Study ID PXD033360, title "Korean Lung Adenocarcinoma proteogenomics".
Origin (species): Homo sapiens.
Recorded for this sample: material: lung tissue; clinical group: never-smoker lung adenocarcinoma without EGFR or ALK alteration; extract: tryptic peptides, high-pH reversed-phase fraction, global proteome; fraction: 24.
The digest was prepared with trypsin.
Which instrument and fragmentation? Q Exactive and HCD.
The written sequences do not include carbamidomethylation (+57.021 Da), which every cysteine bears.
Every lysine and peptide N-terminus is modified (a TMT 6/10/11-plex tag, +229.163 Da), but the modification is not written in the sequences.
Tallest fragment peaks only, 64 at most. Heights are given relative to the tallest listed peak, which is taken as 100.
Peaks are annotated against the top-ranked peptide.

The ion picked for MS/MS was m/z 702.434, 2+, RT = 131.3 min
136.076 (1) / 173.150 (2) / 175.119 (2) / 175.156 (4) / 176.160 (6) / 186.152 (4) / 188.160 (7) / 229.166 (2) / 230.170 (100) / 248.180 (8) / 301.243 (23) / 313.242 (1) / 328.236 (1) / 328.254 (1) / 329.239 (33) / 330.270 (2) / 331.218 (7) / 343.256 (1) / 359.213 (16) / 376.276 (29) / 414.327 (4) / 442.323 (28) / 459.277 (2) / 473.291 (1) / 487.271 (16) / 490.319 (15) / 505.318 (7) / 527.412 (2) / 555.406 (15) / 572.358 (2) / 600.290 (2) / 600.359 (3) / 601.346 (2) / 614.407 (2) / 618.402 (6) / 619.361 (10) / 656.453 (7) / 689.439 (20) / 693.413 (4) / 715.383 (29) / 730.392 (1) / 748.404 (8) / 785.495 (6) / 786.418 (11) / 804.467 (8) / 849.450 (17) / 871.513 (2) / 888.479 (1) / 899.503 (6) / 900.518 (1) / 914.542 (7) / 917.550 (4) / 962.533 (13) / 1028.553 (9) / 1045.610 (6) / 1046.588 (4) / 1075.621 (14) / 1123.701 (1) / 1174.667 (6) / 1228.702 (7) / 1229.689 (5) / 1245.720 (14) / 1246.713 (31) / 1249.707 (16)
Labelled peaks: 376.276 is y1 +K | 490.319 is y2 +N | 619.361 is y3 +E | 748.404 is y4 +E | 849.450 is y5 +T | 962.533 is y6 +L | 1075.621 is y7 +L | 329.239 is b1 +V | 442.323 is b2 +L | 555.406 is b3 +L | 656.453 is b4 +T | 785.495 is b5 +E | 914.542 is b6 +E | 473.291 is y2-NH3 | 601.346 is y3-H2O | 730.392 is y4-H2O | 301.243 is a1 | 414.327 is a2 | 527.412 is a3 | 230.170 is tag ion
Top candidate: VLLTEENK
Match confidence: high
Alternatives: none
Theoretical neutral mass: 1402.8437 Da
Explained intensity: 53%
Cleavages seen: 7 of 7
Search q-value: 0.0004
From protein: Serine/threonine-protein kinase MRCK alpha (CDC42BPA, Q5VT25)
Precursor neutral mass: 1402.853 Da
Likely co-fragmented peptide: EQLDALEK [z=2] - 487.271 is b2 | 505.318 is y2 | 600.359 is b3 | 618.402 is y3 | 689.439 is y4 | 715.383 is b4 | 786.418 is b5 | 804.467 is y5 | 899.503 is b6 | 917.550 is y6 | 1045.610 is y7